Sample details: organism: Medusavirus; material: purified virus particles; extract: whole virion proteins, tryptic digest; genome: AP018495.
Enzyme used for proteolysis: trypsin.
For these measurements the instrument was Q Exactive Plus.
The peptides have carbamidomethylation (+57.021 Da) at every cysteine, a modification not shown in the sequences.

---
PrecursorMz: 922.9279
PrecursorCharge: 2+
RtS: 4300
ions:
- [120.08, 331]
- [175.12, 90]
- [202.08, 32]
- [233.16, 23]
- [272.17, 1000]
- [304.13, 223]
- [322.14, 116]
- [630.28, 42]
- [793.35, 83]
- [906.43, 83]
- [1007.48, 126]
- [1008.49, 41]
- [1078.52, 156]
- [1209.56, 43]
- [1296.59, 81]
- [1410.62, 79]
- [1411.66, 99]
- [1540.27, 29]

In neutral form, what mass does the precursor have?
Result 1843.841 Da; calc: (m/z − 1.00728) × 2.

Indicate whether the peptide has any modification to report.
None to report.

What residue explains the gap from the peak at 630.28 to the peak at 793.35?
A residue mass of 163.06, that of tyrosine (Y), matches the observed gap of 163.07.

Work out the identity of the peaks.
[(175.12, "y1 +R"), (272.17, "y2 +P"), (630.28, "y5 +NED"), (793.35, "y6 +Y"), (906.43, "y7 +L"), (1007.48, "y8 +T"), (1078.52, "y9 +A"), (1209.56, "y10 +M"), (1296.59, "y11 +S"), (1410.62, "y12 +N"), (322.14, "b3 +SSF"), (304.13, "b3-H2O"), (202.08, "NS internal"), (120.08, "Imm-F")]

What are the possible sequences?
1. SSFINSMATLYNEDPR | 99%

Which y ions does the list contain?
y1, y2, y5, y6, y7, y8, y9, y10, y11 and y12.

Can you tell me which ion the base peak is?
At m/z 272.17 the ion is y2, which denotes the last 2 residues (PR), charge 1+.